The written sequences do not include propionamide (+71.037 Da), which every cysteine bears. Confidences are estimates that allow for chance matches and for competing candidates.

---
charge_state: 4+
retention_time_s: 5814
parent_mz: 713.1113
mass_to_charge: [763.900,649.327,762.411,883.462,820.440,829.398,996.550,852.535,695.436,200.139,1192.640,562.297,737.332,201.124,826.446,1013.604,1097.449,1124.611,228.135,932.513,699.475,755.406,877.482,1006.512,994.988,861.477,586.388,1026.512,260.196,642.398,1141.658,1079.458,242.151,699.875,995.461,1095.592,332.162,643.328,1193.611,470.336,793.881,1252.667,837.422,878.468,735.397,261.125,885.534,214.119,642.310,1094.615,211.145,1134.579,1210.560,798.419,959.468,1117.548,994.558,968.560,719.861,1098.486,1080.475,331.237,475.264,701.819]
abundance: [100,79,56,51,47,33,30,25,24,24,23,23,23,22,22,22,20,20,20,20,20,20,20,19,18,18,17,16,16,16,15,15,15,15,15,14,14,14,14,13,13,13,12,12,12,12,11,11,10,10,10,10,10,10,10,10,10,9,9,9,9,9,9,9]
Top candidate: no peptide assigned
Neutral mass: 2848.416 Da

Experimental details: Sample origin: Homo sapiens. Conditions of this sample: material: anti-Flag immunoprecipitate from whole-cell lysate; extract: Flag affinity pull-down, SDS-PAGE gel bands. Cleavage enzyme: trypsin. The fragmentation method was HCD, and the measurements were made on Q Exactive HF.